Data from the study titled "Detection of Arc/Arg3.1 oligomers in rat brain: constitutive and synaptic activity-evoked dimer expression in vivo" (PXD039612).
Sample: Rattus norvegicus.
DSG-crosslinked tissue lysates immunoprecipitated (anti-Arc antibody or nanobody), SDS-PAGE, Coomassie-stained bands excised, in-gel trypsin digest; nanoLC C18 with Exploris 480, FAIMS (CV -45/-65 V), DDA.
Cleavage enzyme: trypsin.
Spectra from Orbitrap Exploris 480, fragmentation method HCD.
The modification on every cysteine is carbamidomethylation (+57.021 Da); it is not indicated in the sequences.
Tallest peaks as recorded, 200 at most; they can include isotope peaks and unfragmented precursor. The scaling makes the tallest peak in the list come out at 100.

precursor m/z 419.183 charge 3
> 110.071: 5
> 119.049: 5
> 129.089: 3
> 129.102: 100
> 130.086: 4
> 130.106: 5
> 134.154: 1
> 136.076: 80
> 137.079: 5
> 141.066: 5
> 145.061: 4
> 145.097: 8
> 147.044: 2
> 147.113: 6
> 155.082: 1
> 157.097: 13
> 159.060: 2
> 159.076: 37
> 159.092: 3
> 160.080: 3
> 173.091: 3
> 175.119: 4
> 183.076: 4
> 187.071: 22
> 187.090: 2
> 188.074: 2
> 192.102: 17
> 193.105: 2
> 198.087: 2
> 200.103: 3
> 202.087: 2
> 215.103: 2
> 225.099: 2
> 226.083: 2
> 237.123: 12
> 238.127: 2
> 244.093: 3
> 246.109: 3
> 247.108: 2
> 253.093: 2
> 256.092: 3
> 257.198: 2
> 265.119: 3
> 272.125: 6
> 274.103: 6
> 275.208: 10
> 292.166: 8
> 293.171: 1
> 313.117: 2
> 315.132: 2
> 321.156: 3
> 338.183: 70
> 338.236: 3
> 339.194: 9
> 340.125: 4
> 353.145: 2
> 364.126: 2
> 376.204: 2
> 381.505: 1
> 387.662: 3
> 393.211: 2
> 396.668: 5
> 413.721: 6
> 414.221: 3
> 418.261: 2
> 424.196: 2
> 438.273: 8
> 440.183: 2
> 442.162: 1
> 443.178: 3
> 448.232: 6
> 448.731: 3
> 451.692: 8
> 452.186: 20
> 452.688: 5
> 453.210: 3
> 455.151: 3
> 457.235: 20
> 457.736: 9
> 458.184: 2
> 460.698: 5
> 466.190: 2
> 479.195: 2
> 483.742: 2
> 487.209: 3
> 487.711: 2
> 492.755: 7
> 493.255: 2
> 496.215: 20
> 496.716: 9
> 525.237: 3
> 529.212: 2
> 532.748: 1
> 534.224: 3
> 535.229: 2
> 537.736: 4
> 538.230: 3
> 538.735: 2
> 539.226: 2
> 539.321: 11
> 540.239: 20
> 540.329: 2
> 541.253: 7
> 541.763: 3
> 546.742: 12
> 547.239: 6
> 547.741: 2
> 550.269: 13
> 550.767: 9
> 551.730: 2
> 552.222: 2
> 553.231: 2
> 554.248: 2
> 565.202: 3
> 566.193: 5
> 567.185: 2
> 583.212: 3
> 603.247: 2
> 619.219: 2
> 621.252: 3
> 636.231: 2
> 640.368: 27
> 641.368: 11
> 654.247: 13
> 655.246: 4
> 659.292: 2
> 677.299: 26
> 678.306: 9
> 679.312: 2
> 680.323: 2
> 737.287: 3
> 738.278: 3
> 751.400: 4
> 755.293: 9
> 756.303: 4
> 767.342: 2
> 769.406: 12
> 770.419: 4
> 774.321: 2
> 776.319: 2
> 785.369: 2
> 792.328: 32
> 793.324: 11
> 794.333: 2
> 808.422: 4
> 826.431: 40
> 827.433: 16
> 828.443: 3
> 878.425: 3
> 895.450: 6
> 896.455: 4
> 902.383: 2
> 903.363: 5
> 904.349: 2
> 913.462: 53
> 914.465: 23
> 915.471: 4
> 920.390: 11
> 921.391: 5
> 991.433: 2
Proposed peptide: YTAQDHSDYR, probability 99%
PTMs: none
Matched intensity: 37%
Bond coverage: 9 of 9
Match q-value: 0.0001
Protein: Rho guanine nucleotide exchange factor 9 (Arhgef9, Q9QX73)
Taxon: Rattus norvegicus
Residues the ladder does not order: none
Interpreted peaks:
ion	m/z
imm. Y	136.076
y(2)	338.183
y(6)	792.328
y(5)	677.299
y(7)-NH3^2	452.186
y(8)^2	496.215
y(4)	540.239
a(2)	237.123
y(9)^2	546.742
y(7)	920.390
y(6)+i	793.324
y(5)+i	678.306
y(8)^2+i	496.716
y(7)-H2O^2	451.692
y(9)^2+i	547.239
y(7)-NH3^2+i	452.688
imm. Y+i	137.079
y(6)^2	396.668
y(7)+i	921.391
y(7)-NH3	903.363
imm. H	110.071
y(7)^2	460.698
y(1)	175.119
y(9)-H2O^2	537.736
internal DHS	340.125
b(2)	265.119
y(3)	453.210
y(2)-NH3	321.156
y(9)-NH3^2	538.230
internal DHSD	455.151
y(8)-H2O^2	487.209
y(6)-H2O^2	387.662
y(5)-H2O	659.292
y(6)-H2O	774.321
y(5)+2i	679.312
y(8)	991.433
b(2)-H2O	247.108
y(6)+2i	794.333
y(8)-H2O^2+i	487.711
internal AQD	315.132
y(9)^2+2i	547.741
a(2)+i	238.127
y(7)-H2O	902.383
y(9)-NH3^2+i	538.735